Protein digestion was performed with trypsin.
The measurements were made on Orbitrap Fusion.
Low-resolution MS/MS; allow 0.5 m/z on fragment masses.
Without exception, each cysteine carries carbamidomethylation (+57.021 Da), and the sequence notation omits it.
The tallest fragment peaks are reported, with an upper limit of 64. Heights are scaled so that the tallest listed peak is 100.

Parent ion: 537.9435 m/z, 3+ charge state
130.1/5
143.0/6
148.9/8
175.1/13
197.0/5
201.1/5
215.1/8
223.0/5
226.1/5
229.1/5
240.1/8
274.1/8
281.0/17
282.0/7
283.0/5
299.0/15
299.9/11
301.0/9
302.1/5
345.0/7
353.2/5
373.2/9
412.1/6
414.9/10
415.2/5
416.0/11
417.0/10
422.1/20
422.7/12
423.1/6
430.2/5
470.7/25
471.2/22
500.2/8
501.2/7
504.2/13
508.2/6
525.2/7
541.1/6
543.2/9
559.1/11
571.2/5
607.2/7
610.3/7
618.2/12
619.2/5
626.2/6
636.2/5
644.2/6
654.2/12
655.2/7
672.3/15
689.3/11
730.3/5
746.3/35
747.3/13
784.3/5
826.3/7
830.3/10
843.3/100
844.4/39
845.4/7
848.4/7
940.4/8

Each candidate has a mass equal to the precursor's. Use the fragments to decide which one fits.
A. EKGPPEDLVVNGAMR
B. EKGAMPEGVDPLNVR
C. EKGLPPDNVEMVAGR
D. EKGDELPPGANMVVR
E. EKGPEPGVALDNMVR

Choose D, EKGDELPPGANMVVR. How many b and y ions does each candidate match? 8 for A, 6 for B, 4 for C, 15 for D and 5 for E.

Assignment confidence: 99%
What each peak is: 175.1 = y1+, 274.1 = y2+, 373.2 = y3+, 504.2 = y4+, 618.2 = y5+, 689.3 = y6+, 746.3 = y7+, 843.3 = y8+, 422.1 = y8++, 940.4 = y9+, 470.7 = y9++, 430.2 = b4+, 559.1 = b5+, 672.3 = b6+, 826.3 = y8-NH3+, 240.1 = b2-H2O+, 412.1 = b4-H2O+, 541.1 = b5-H2O+, 654.2 = b6-H2O+, 848.4 = b8-H2O+, 644.2 = a6+, 619.2 = y5+ iso1, 747.3 = y7+ iso1, 844.4 = y8+ iso1